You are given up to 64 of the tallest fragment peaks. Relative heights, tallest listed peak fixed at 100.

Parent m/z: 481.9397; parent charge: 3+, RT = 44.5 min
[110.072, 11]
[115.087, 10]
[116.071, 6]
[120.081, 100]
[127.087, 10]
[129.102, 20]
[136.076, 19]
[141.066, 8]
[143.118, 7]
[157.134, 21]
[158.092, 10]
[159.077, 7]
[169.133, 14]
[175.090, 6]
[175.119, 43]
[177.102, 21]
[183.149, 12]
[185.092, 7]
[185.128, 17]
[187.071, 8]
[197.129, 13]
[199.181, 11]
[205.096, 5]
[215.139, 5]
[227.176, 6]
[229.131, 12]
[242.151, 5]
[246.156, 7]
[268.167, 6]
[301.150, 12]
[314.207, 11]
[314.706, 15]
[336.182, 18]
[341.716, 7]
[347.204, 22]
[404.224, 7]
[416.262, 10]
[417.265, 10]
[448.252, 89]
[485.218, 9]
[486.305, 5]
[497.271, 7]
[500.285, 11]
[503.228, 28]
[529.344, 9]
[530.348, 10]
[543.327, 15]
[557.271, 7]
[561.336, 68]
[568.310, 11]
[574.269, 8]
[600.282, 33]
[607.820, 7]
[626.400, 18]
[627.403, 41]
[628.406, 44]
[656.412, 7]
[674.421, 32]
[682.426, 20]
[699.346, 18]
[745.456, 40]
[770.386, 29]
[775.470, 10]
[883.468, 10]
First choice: AMKGDPVALLTTAR (prob. 0.99)
Cleavages seen: 9 of 13 | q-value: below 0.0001 | Protein: Glutamate--tRNA ligase (gltX, A0ABY6IC94) | Residues: 405-418 | Measured neutral mass: 1442.797 Da | Order not shown by the fragments: A1-D5
Assignments:
mz,ion
175.119,y1
246.156,y2
347.204,y3
448.252,y4
561.336,y5
674.421,y6
745.456,y7
503.228,b5
600.282,b6
699.346,b7
770.386,b8
883.468,b9
158.092,y1-NH3
229.131,y2-NH3
543.327,y5-H2O
656.412,y6-H2O
485.218,b5-H2O
175.090,a2
157.134,int. AL-CO
169.133,int. PV-CO
185.128,int. AL
197.129,int. PV
199.181,int. LL-CO
215.139,int. LT
227.176,int. LL
268.167,int. PVA
301.150,int. KGD

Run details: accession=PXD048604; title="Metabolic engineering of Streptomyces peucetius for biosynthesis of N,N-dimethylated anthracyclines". The sample was sourced from Streptomyces peucetius subsp. caesius. Cleaved with trypsin. The measurements used Q Exactive HF as the mass spectrometer and HCD for fragmentation.